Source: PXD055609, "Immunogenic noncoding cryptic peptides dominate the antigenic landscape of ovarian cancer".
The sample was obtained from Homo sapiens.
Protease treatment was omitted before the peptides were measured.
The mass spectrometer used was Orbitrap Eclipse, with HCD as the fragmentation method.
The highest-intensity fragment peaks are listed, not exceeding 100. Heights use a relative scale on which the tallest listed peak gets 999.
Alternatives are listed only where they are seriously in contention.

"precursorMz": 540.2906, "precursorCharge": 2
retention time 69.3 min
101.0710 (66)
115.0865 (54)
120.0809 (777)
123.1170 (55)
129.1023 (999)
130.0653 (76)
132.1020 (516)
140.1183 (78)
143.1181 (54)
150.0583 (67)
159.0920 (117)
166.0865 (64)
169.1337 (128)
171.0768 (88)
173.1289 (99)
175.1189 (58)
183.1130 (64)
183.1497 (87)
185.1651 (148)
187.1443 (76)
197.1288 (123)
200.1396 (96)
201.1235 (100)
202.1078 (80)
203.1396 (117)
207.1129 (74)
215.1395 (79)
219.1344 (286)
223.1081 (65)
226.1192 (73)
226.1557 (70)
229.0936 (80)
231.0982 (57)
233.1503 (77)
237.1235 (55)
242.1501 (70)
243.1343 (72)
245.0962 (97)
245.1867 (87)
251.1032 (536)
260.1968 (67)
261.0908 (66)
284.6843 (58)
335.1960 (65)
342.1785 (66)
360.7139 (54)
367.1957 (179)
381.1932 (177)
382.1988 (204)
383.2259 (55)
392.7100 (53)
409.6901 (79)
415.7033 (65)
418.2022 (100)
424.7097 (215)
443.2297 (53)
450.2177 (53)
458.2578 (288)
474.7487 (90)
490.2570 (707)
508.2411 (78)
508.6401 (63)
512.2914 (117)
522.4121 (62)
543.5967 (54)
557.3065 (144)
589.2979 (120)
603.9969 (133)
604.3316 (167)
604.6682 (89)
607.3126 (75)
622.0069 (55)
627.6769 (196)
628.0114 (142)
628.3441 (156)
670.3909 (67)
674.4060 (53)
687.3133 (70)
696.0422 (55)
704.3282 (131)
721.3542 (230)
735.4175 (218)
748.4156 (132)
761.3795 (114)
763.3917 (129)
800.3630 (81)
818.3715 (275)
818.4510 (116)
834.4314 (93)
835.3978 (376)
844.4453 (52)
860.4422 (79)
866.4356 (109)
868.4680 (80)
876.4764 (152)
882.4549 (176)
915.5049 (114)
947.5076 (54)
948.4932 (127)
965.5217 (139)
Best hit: DYKTVNNLL, 0.95
Elemental formula: C48H78N12O16 | Calculated monoisotopic mass: 1078.5659 Da | Mass error: +0.7 ppm | Bonds covered: 5 of 8 | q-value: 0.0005 | Precursor neutral mass: 1078.567 Da | Residues whose order the peaks leave open: D1-T4
Ions assigned: 132.1020 -> y1, 245.1867 -> y2, 251.1032 -> a2, 261.0908 -> b2-H2O, 342.1785 -> int. NNL, 409.6901 -> b7-NH3²⁺, 418.2022 -> b7²⁺, 474.7487 -> b8²⁺, 508.2411 -> b4, 589.2979 -> b5-H2O, 607.3126 -> b5, 704.3282 -> b6-NH3, 721.3542 -> b6, 818.3715 -> b7-NH3, 835.3978 -> b7, 948.4932 -> b8
Further peaks fit a co-eluting peptide: LPARFYQAL/2 at m/z 539.81, with 203.1396 -> y2, 748.4156 -> b6, 868.4680 -> y7, 876.4764 -> b7, 947.5076 -> b8, 965.5217 -> y8